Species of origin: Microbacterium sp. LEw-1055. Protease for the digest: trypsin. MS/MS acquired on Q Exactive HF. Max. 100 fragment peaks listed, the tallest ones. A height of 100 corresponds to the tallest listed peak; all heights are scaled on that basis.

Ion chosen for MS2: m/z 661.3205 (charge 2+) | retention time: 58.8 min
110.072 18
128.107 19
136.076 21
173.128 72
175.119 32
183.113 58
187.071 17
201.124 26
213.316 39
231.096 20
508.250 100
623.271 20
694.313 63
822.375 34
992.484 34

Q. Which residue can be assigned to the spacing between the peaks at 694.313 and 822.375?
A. The distance between the peaks is 128.062, which fits the residue mass of glutamine (Q), 128.059.

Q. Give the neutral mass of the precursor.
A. Take the m/z, subtract 1.00728, multiply what remains by 2, and you get 1320.626 Da.

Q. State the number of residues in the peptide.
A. It contains 12 residues.

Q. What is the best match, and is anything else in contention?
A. VTEGLQADFGER - 99%

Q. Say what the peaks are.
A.
a(2): 173.13
y(1): 175.12
b(2)-H2O: 183.11
internal EG: 187.07
b(2): 201.12
internal TE: 231.10
y(4): 508.25
y(5): 623.27
y(6): 694.31
y(7): 822.38
y(9): 992.48

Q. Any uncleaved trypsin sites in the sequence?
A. Count: 0.

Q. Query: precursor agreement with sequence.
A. With a calculated m/z of 661.3228, the error comes to -3.4 ppm.

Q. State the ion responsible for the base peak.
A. It is y(4) at m/z 508.250: the last 4 residues (FGER), charge 1+.